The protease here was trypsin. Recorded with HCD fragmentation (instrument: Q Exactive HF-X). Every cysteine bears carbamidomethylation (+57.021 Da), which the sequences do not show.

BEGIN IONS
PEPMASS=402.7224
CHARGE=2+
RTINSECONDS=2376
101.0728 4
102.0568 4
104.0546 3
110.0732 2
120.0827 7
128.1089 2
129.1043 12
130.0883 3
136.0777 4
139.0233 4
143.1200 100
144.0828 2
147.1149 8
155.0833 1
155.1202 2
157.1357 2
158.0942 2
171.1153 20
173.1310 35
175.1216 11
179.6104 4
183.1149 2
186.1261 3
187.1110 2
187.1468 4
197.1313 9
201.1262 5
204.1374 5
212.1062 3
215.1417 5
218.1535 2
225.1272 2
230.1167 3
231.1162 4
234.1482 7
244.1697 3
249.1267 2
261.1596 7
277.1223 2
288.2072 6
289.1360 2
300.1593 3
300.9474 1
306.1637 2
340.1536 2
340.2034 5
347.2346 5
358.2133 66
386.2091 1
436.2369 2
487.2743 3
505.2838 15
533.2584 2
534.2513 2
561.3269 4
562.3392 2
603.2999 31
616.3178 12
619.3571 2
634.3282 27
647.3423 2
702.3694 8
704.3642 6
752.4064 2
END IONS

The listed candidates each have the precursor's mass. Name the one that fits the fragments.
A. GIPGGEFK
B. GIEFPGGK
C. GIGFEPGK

Option B.

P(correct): 99%
Fragment matches: 102.0568 immonium E, 120.0827 immonium F, 129.1043 y1-H2O, 130.0883 y1-NH3, 143.1200 a2, 147.1149 y1, 155.0833 internal-PG, 171.1153 b2, 179.6104 y4^2+, 186.1261 y2-H2O, 187.1110 y2-NH3, 204.1374 y2, 212.1062 internal-PGG, 249.1267 internal-EF-CO, 261.1596 y3, 277.1223 internal-EF, 300.1593 b3, 340.2034 y4-H2O, 358.2133 y4, 505.2838 y5, 616.3178 y6-H2O, 634.3282 y6